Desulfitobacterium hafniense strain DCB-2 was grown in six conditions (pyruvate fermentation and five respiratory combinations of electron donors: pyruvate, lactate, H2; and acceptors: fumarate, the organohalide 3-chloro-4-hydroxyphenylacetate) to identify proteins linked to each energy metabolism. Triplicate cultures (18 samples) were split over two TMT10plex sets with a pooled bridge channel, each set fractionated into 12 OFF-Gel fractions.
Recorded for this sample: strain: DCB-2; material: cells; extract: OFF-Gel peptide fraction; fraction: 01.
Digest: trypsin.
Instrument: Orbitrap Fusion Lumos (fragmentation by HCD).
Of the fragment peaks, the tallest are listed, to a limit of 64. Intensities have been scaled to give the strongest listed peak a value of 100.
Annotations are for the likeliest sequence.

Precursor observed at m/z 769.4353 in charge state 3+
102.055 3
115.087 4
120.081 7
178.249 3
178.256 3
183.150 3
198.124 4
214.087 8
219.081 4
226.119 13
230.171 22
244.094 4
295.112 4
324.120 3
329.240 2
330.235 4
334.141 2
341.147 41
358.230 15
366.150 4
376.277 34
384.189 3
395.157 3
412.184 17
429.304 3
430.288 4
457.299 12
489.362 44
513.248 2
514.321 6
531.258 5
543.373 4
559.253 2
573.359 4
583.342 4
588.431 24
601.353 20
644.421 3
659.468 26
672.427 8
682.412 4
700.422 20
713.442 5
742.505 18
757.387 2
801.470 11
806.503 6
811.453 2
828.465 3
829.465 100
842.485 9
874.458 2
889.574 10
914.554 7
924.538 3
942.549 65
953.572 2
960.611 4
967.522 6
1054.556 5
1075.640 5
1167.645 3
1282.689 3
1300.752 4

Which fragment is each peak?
[(376.277, "y1"), (489.362, "y2"), (588.431, "y3"), (659.468, "y4"), (330.235, "y4 2+"), (806.503, "y5"), (953.572, "y6"), (358.230, "b1"), (457.299, "b2"), (514.321, "b3"), (601.353, "b4"), (700.422, "b5"), (829.465, "b6"), (942.549, "b7"), (1282.689, "b10"), (742.505, "y5-CH4SO"), (889.574, "y6-CH4SO"), (960.611, "y7-CH4SO"), (1075.640, "y8-CH4SO"), (1300.752, "y10-CH4SO"), (583.342, "b4-H2O"), (682.412, "b5-H2O"), (811.453, "b6-H2O"), (924.538, "b7-H2O"), (429.304, "a2"), (573.359, "a4"), (672.427, "a5"), (801.470, "a6"), (914.554, "a7"), (198.124, "int. PQ-CO"), (219.081, "int. M(+15.99)A"), (226.119, "int. PQ"), (244.094, "int. QD"), (295.112, "int. FM(+15.99)"), (334.141, "int. DAF"), (341.147, "int. PQD"), (366.150, "int. AFM(+15.99)"), (412.184, "int. PQDA"), (559.253, "int. PQDAF"), (102.055, "Imm-E"), (120.081, "Imm-F"), (230.171, "tag ion")]

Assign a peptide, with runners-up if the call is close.
(+229.16)-QVGSVEIPQDAFM(+15.99)AVLK(+229.16) (99%)

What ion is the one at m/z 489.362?
The peak at m/z 489.362 is assigned to y2, which represents the last 2 residues (LK), charge 1+.

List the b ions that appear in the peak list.
b1, b2, b3, b4, b5, b6, b7 and b10.